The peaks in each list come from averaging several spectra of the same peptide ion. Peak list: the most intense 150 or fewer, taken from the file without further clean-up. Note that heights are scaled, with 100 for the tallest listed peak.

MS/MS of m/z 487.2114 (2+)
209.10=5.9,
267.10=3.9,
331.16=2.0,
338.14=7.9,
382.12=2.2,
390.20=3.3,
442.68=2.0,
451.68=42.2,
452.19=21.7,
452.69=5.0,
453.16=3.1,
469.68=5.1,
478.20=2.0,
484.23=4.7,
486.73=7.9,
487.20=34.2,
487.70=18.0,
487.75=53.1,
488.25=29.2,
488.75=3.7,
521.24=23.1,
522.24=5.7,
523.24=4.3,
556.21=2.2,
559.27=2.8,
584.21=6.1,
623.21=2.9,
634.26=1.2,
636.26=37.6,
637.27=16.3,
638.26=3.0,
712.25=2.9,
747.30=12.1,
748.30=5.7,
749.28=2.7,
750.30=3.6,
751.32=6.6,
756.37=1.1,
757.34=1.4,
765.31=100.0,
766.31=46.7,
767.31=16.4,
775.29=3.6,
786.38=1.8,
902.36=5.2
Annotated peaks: 390.20 = y3, 521.24 = y4, 636.26 = y5, 765.31 = y6, 902.36 = y7, 451.68 = y7²⁺, 209.10 = b2, 338.14 = b3, 453.16 = b4, 584.21 = b5, 712.25 = b6, 747.30 = y6-H2O, 442.68 = y7-H2O²⁺, 556.21 = a5, 478.20 = precursor-H2O²⁺, 487.20 = precursor²⁺, 267.10 = internal-HE, 382.12 = internal-HED, 452.19 = y7²⁺ 13C, 452.69 = y7²⁺ 13C2, 487.70 = precursor²⁺ 13C, 522.24 = y4 13C, 637.27 = y5 13C, 748.30 = y6-H2O 13C, 766.31 = y6 13C, 767.31 = y6 13C2
Best hit: AHEDMQSR
Estimated confidence: 99%
Alternatives: none in contention
Modified residues: none | Matched intensity: 75% | Residues whose order the peaks leave open: S7-R8

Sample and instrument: The sample under study is from Zea mays. The technique used to fragment the peptides was CID.